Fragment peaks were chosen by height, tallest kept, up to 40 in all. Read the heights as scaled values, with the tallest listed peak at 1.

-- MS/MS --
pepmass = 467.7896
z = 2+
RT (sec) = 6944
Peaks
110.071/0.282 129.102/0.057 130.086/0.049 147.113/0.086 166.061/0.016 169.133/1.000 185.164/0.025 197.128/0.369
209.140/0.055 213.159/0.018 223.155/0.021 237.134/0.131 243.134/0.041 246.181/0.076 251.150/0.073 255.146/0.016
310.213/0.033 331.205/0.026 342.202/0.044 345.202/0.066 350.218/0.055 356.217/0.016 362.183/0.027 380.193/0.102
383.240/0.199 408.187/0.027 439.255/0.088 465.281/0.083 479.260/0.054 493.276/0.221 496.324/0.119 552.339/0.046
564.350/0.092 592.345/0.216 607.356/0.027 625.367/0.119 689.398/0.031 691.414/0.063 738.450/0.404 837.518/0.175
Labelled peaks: 147.113 -> y1 +K, 246.181 -> y2 +V, 383.240 -> y3 +H, 496.324 -> y4 +I, 625.367 -> y5 +E, 738.450 -> y6 +I, 837.518 -> y7 +V, 197.128 -> b2 +PV, 310.213 -> b3 +I, 439.255 -> b4 +E, 552.339 -> b5 +I, 689.398 -> b6 +H, 345.202 -> b6++, 129.102 -> y1-H2O, 130.086 -> y1-NH3, 607.356 -> y5-H2O, 169.133 -> a2, 185.164 -> VI-CO internal, 209.140 -> HV-CO internal, 213.159 -> VI internal, 223.155 -> IH-CO internal, 237.134 -> HV internal, 243.134 -> IE internal, 251.150 -> IH internal, 342.202 -> VIE internal, 350.218 -> IHV internal, 356.217 -> IEI internal, 362.183 -> EIH-H2O internal, 380.193 -> EIH internal, 479.260 -> EIHV internal, 493.276 -> IEIH internal, 110.071 -> imm H
Best candidate: PVIEIHVK
Match confidence: firm, 99%
Competing matches: none found
Monoisotopic mass: 933.5648 Da
Precursor mass error: -0.1 ppm
Cleavages seen: 7 of 7
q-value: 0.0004
Organism: Cupriavidus metallidurans
Order not shown by the fragments: none

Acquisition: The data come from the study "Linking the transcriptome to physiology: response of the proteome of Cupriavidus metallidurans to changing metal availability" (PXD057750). This one is from Cupriavidus metallidurans CH34. The proteins had been digested by trypsin. Fragment spectra were generated by HCD and measured on Orbitrap Exploris 480.